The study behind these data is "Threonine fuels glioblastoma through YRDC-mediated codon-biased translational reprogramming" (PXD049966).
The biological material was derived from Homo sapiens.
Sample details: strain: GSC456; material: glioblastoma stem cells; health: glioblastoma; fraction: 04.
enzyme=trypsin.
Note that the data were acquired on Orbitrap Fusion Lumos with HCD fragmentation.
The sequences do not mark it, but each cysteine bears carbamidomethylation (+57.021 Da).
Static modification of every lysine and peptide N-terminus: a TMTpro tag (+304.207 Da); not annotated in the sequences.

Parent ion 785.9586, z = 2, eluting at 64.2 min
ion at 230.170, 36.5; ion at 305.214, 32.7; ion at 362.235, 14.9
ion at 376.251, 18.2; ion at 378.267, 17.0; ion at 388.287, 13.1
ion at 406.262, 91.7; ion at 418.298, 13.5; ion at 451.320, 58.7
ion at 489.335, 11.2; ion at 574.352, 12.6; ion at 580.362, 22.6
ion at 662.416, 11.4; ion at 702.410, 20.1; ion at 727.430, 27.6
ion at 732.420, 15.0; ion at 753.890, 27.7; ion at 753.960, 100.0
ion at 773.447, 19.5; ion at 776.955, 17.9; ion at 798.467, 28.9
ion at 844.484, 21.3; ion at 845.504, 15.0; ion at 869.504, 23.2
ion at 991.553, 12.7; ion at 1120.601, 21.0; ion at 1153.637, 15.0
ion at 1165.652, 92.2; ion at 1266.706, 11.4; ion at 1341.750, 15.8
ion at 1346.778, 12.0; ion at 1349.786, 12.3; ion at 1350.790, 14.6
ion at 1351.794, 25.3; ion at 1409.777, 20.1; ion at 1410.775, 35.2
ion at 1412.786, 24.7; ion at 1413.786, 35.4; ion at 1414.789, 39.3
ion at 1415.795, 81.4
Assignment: TPAQAAFEK
How sure: 99%
PTMs: only the fixed ones
Chemical formula: C59[13C]14H117N13[15N]4O20
Precursor mass error: +0.9 ppm
Protein's organism: Homo sapiens
Observed mass: 1569.903 Da
Marked peaks: 1165.652 y8 | 406.262 b1 | 451.320 y1 | 305.214 whole tag | 798.467 y4 | 727.430 y3 | 869.504 y5 | 580.362 y2 | 844.484 b6 | 1120.601 b8 | 702.410 b4 | 773.447 b5 | 776.955 prec-H2O++ | 378.267 a1 | 991.553 b7 | 574.352 b3